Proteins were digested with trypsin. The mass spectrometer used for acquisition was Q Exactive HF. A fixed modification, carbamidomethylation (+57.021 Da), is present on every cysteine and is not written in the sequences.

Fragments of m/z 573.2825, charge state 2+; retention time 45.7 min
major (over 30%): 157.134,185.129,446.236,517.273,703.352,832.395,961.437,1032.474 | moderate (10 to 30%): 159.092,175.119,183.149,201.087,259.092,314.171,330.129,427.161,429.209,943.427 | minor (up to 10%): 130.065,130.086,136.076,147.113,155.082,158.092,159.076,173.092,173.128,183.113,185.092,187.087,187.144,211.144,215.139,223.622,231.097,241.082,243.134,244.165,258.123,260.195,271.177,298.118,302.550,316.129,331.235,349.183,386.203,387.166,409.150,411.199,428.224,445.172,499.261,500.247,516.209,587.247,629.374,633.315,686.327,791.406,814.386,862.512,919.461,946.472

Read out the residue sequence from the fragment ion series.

The precursor sits at m/z 573.2825 with charge 2+, so the neutral mass is 1144.550 Da.

Reading from the C-terminal end, the y series starts at water plus a proton (19.018):
y1 175.119: +156.101 = R
y3 349.183: +174.064 = maybe S + S
y4 446.236: +97.053 = P
y5 517.273: +71.037 = A
y6 703.352: +186.079 = W
y7 832.395: +129.043 = E
y8 961.437: +129.042 = E
y9 1032.474: +71.037 = A
Interval from the last y ion to the full peptide (MH+): 113.08 = L/I

With a proton (1.007) as the starting point, the b ladder from the N-terminus reads:
b2 185.129: +184.122 = a gap that may be A + L/I (this step gives no order)
b3 314.171: +129.042 = E

These singly charged ions give only part of the sequence: LAEEWAP[174.064 Da]R. Any L could be I.

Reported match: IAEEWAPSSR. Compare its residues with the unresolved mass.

SS weighs 174.064, for the gap of 174.064.
The whole peptide comes to 1144.551 Da, against 1144.550 measured.

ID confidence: 99%
Fragment assignments:
mz,ion
157.134,a2
158.092,y1-NH3
159.092,immonium W
173.092,internal AE-CO
175.119,y1
185.092,internal PS
185.129,b2
201.087,internal AE
231.097,internal EE-CO
241.082,internal EE-H2O
258.123,internal WA
259.092,internal EE
298.118,internal EW-H2O
314.171,b3
316.129,internal EW
330.129,internal AEE
349.183,y3
387.166,internal EWA
427.161,internal EEW-H2O
428.224,y4-H2O
429.209,y4-NH3
445.172,internal EEW
446.236,y4
499.261,y5-H2O
500.247,y5-NH3
516.209,internal AEEW
517.273,y5
686.327,y6-NH3
703.352,y6
814.386,y7-H2O
832.395,y7
943.427,y8-H2O
961.437,y8
1032.474,y9